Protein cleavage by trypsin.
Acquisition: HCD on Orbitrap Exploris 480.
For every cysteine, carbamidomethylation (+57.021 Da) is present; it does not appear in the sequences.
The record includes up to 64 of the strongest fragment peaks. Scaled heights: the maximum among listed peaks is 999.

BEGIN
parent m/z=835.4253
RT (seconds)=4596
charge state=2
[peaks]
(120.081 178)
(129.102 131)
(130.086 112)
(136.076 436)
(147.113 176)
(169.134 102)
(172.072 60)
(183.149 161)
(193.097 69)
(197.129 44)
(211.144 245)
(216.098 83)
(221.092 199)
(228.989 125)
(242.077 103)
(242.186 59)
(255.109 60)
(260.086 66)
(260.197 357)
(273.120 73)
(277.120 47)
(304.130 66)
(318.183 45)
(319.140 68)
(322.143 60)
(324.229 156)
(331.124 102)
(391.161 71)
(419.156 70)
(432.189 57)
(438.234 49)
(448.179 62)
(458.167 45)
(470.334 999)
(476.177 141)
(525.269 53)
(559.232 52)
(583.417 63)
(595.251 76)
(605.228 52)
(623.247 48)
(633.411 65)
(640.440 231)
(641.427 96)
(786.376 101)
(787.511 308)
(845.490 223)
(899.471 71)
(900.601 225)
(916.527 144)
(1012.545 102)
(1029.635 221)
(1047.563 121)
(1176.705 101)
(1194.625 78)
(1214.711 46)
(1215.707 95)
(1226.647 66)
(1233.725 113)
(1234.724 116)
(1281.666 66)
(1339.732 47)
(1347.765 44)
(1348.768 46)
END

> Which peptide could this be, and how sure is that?
DSGALDVLINFSYGAK
Chance of being right: 99%
Also possible: none in contention

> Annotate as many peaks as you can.
- 120.081: imm. F
- 129.102: y1-H2O
- 130.086: y1-NH3
- 136.076: imm. Y
- 147.113: y1
- 216.098: internal SGA
- 242.077: b3-H2O
- 260.086: b3
- 331.124: b4
- 438.234: y4
- 525.269: y5
- 559.232: b6
- 786.376: y7
- 899.471: y8
- 1012.545: y9
- 1226.647: y11
- 1339.732: y12
Probably co-isolated: EDGSSFMAPDVLVFR [z=2] - y5 633.411, y7 845.490, y8 916.527, y9 1047.563, y10 1194.625, y11 1281.666